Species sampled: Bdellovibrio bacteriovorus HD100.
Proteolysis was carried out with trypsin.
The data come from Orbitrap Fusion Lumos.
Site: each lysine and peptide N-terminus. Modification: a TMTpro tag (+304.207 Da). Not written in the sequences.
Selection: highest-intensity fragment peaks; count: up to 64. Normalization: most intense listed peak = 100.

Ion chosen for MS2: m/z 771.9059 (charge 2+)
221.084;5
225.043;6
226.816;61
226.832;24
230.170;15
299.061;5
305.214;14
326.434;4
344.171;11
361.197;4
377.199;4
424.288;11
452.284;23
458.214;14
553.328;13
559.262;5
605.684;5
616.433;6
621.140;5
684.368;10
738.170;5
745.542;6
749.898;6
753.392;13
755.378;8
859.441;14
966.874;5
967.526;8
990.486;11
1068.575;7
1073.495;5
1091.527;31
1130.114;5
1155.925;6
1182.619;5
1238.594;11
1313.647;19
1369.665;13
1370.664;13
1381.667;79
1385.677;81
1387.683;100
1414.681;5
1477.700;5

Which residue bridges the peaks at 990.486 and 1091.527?
For a gap of 101.041, the match is threonine (T), with residue mass 101.048.

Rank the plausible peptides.
FTMSPVTNWR
Confidence: very strong

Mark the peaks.
  305.214 whole tag
  344.171 y2-NH3
  361.197 y2
  424.288 a1
  452.284 b1
  458.214 y3-NH3
  553.328 b2
  559.262 y4-NH3
  684.368 b3
  753.392 b4-H2O
  755.378 y6-NH3
  859.441 y7
  967.526 b6
  990.486 y8
  1068.575 b7
  1091.527 y9
  1182.619 b8

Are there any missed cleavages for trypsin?
None were missed.